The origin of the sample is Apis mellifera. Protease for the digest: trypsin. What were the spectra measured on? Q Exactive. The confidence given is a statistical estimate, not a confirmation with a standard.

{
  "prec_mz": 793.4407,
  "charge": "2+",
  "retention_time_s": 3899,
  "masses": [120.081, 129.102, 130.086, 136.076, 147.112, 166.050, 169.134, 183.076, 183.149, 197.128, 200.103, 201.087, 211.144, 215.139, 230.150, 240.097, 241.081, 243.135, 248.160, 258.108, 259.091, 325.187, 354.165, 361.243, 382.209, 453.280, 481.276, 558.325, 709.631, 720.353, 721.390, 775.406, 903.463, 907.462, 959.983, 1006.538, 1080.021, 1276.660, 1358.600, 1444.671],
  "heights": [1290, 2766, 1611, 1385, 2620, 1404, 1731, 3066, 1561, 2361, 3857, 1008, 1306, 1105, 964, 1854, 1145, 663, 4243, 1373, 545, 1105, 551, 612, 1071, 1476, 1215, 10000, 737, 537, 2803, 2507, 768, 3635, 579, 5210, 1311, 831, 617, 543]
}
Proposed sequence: VPLNGVVWYPGGSIK
Confidence: 0.99
Elemental formula: C76H116N18O19
Error: +0.3 ppm
Explained intensity: 58%
Bonds covered: 8 of 14
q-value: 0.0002
Measured neutral mass: 1584.867 Da
Residues the ladder does not order: V1-P2, N4-G5, P10-I14
Labelled peaks: 129.102 is y1-H2O, 130.086 is y1-NH3, 136.076 is imm. Y, 147.112 is y1, 169.134 is a2, 183.149 is PL-CO internal, 197.128 is b2, 211.144 is PL internal, 325.187 is PLN internal, 382.209 is PLNG internal, 453.280 is a5, 481.276 is b5, 558.325 is y6, 721.390 is y7, 907.462 is y8, 1006.538 is y9, 1276.660 is y12